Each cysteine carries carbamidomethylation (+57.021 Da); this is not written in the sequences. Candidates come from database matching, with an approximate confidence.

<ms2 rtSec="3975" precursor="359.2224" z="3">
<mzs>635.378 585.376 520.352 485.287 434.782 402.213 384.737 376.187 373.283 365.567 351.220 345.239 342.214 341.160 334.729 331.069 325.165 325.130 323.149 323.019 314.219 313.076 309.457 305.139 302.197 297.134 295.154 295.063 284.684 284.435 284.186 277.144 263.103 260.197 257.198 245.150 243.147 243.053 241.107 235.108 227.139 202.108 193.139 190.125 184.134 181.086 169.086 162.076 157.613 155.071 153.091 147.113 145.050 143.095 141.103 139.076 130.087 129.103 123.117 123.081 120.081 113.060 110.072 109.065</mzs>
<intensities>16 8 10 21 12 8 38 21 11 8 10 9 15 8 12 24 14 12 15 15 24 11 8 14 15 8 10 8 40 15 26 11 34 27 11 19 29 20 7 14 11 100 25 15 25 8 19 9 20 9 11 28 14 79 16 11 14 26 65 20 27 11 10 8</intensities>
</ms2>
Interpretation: K[GG]VVDFLLK, 90%
PTMs: a diglycine remnant of ubiquitin on K1
Chemical formula: C51H86N12O13
Calculated monoisotopic mass: 1074.6437 Da
Error: +1.5 ppm
Intensity explained: 16%
Backbone bonds with an ion: 6 of 7
Measured neutral mass: 1074.645 Da
Labelled peaks: 120.081 imm. F | 129.103 y1-H2O+ | 130.087 y1-NH3+ | 147.113 y1+ | 260.197 y2+ | 314.219 a2+ | 342.214 b2+ | 373.283 y3+ | 520.352 y4+ | 635.378 y5+

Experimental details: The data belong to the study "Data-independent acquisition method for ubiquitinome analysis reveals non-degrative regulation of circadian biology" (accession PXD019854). Species sampled: Homo sapiens. Experimental condition: strain: U2OS; material: cells; treatment: MG132 (proteasome inhibitor); dose: 10 µM; time: 4 h; medium: DMEM with 10% fetal bovine serum; extract: diGly (K-ε-GG) antibody enrichment; fraction: pool P2. Enzyme used for proteolysis: trypsin. Spectra were recorded on Q Exactive using HCD fragmentation.